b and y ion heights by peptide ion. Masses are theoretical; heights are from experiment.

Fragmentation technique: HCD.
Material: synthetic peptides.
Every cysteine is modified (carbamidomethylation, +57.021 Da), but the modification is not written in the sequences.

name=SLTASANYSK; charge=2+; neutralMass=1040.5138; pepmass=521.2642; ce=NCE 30
147.113/49.9 (y1)|201.123/62.0 (b2)|234.145/13.1 (y2)|302.171/10.4 (b3)|397.208/12.0 (y3)|511.251/11.5 (y4)|582.288/11.9 (y5)|669.320/67.5 (y6)|740.357/59.5 (y7)|808.384/7.8 (b8)
841.405/100.0 (y8)

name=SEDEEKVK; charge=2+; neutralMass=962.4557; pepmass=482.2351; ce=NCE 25
147.113/21.4 (y1)|217.082/59.1 (b2)|246.181/11.2 (y2)|332.109/11.1 (b3)|374.198/16.3 (y6++)|438.719/14.9 (y7++)|503.319/14.7 (y4)|747.388/100.0 (y6)|817.357/13.5 (b7)

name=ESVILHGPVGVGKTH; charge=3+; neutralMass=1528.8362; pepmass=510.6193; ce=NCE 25
156.077/28.3 (y1)|193.113/0.4 (y3++)|217.082/25.0 (b2)|221.624/13.8 (y4++)|257.124/19.8 (y2)|271.158/27.4 (y5++)|299.669/71.4 (y6++)|316.150/12.8 (b3)|340.192/0.3 (b6++)|349.203/1.1 (y7++)
368.703/1.0 (b7++)|385.219/5.8 (y3)|397.730/8.2 (y8++)|417.229/2.5 (b8++)|426.240/46.3 (y9++)|429.234/4.6 (b4)|442.241/95.6 (y4)|466.764/2.2 (b9++)|494.770/100.0 (y10++)|495.274/44.3 (b10++)
541.309/13.3 (y5)|542.318/6.8 (b5)|544.809/0.7 (b11++)|551.312/99.0 (y11++)|598.331/57.9 (y6)|607.854/70.4 (y12++)|657.388/42.6 (y13++)|679.377/3.6 (b6)|687.891/2.5 (b14++)|697.399/6.8 (y7)
700.904/14.7 (y14++)|736.399/1.4 (b7)|794.452/3.5 (y8)|833.452/1.2 (b8)|851.473/8.8 (y9)|932.520/1.4 (b9)|988.532/1.4 (y10)|989.541/3.0 (b10)

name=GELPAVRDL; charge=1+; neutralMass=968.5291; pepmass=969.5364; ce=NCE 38
187.071/52.7 (b2)|247.129/8.8 (y2)|300.155/64.0 (b3)|397.208/36.5 (b4)|403.230/19.5 (y3)|468.245/31.4 (b5)|502.298/9.9 (y4)|567.314/11.6 (b6)|670.388/74.5 (y6)|723.415/27.8 (b7)
783.472/100.0 (y7)

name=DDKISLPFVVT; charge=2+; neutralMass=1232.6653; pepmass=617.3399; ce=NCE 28
120.066/17.8 (y1)|219.134/86.9 (y2)|231.061/2.0 (b2)|318.202/4.1 (y3)|359.156/6.3 (b3)|385.208/45.3 (b7++)|458.742/27.5 (b8++)|465.271/0.8 (y4)|472.240/13.8 (b4)|508.277/50.3 (b9++)
557.811/7.9 (b10++)|559.272/11.0 (b5)|562.324/31.7 (y5)|672.356/42.5 (b6)|675.408/4.4 (y6)|762.440/0.4 (y7)|769.409/4.6 (b7)|916.477/98.5 (b8)|1003.619/0.7 (y9)|1015.546/100.0 (b9)
1114.614/5.5 (b10)

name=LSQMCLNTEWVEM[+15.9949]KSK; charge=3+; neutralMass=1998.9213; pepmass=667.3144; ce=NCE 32
147.113/41.2 (y1)|201.123/57.2 (b2)|234.145/41.8 (y2)|329.182/27.5 (b3)|362.240/28.6 (y3)|369.197/8.8 (y6++)|460.222/6.4 (b4)|462.236/19.6 (y7++)|509.275/46.2 (y4)|577.282/14.5 (y9++)
634.303/35.1 (y10++)|638.318/85.0 (y5)|690.845/44.2 (y11++)|733.337/9.0 (b6)|737.386/83.5 (y6)|770.860/69.9 (y12++)|836.381/85.8 (y13++)|847.380/6.0 (b7)|900.410/15.5 (y14++)|923.466/100.0 (y7)
943.926/36.7 (y15++)|1052.508/30.1 (y8)|1153.556/32.6 (y9)|1267.599/49.1 (y10)|1380.683/18.8 (y11)|1540.713/10.8 (y12)

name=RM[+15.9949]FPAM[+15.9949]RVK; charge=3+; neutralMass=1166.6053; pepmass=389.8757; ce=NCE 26
147.113/10.8 (y1)|226.110/7.3 (b3++)|274.636/11.0 (b4++)|275.163/2.7 (y4++)|304.144/35.0 (b2)|359.207/17.3 (y6++)|402.282/7.5 (y3)|451.212/100.0 (b3)|461.723/15.4 (b7++)|511.257/7.4 (b8++)
549.318/35.4 (y4)|619.302/6.9 (b5)|620.355/32.1 (y5)|717.408/12.0 (y6)